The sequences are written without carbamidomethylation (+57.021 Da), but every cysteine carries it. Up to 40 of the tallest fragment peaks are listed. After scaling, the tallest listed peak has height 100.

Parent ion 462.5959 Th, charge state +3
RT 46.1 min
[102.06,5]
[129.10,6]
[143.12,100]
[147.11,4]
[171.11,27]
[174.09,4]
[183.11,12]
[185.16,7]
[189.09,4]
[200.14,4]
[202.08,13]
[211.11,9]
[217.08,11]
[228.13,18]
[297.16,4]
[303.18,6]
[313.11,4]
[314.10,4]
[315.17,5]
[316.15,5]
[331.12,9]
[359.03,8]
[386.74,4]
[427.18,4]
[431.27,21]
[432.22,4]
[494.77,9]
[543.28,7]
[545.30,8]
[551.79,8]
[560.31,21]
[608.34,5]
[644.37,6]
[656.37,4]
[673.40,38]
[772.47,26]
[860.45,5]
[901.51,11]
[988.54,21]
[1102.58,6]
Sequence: AVLNSEVLEQRK, 99%
Modifications: none
Intensity explained: 85%
Bonds covered: 9 of 11
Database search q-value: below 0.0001
Order not shown by the fragments: A1-V2, Q10-R11
Annotation:
143.12	a2
673.40	y5
171.11	b2
772.47	y6
988.54	y8
431.27	y3
560.31	y4
228.13	internal LN
202.08	internal NS
901.51	y7
217.08	internal SE
494.77	y8^2
331.12	internal NSE
551.79	y9^2
543.28	y4-NH3
129.10	y1-H2O
1102.58	y9
608.34	y10^2
315.17	internal LNS
102.06	immonium E
316.15	internal SEV
386.74	y6^2
313.11	internal NSE-H2O
147.11	y1
174.09	internal NS-CO
189.09	internal SE-CO
297.16	internal LNS-H2O
656.37	y5-NH3
200.14	internal LN-CO

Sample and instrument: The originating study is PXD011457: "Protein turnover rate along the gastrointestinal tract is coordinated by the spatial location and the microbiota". The sample was prepared from Mus musculus. Sample conditions: fraction: SAX fraction pH 11. The digesting enzyme was trypsin. Fragmentation type: HCD.